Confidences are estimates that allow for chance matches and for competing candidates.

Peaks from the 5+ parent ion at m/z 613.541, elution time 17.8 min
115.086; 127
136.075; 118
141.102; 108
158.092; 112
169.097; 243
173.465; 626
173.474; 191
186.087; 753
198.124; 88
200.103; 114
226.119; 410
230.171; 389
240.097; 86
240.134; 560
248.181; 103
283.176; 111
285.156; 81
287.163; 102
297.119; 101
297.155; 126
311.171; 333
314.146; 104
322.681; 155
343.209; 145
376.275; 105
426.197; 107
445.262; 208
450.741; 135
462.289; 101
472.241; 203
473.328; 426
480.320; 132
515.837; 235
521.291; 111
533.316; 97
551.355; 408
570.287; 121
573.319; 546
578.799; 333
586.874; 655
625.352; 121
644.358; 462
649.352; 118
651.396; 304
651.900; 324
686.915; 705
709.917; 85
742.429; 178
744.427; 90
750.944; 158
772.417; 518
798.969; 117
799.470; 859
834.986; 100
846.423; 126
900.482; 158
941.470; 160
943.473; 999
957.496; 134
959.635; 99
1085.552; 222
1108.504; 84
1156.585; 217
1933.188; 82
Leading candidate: (tmt)-SQQAQQGQAPAAAPQAEAAAEK(tmt)PK(tmt) [high]
Mods: a TMT 6/10/11-plex tag on the N-terminus, a TMT 6/10/11-plex tag on K22 and a TMT 6/10/11-plex tag on K24; Elemental formula: C123[13C]12H222N35[15N]3O42; Calculated mass: 3062.6717 Da; Species: Chaetomium thermophilum; Measured neutral mass: 3062.669 Da; Stretches of unproven order: S1-Q2, P10-A12, E21-K22
Annotated peaks:
- y11^2, 799.470
- int. QG, 186.087
- y9^2, 686.915
- y7^2, 586.874
- int. APA, 240.134
- b3, 573.319
- b5, 772.417
- b4, 644.358
- y2, 473.328
- int. PQ, 226.119
- y6^2, 551.355
- intact tag, 230.171
- int. APAA, 311.171
- y8^2+i, 651.900
- y8^2, 651.396
- int. AP, 169.097
- y5^2, 515.837
- b8, 1085.552
- b9, 1156.585
- b2, 445.262
- y10-NH3^2, 742.429
- b6, 900.482
- y10^2, 750.944
- b7, 957.496
- y4^2, 480.320
- int. QAP, 297.155
- int. QA, 200.103
- int. QG-CO, 158.092
- int. AP-CO, 141.102
- int. PQAE, 426.197
- y1, 376.275
- int. QQG, 314.146
- y12^2, 834.986
- y4, 959.635
- y11^3, 533.316
- int. PQ-CO, 198.124

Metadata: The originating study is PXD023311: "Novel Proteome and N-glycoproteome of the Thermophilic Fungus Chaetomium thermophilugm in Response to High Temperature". organism=Thermochaetoides thermophila. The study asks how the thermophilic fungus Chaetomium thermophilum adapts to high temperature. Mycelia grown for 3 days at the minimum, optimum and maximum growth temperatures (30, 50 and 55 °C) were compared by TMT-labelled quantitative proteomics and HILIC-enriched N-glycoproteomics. The sample: strain: CGMCC 3.17990; material: mycelium; medium: CCM medium; time: 3 days growth; temperature: 30, 50 and 55 °C mixed in one TMT set; fraction: 1. Enzymatic digestion was performed using trypsin. Instrument: Q Exactive Plus, HCD.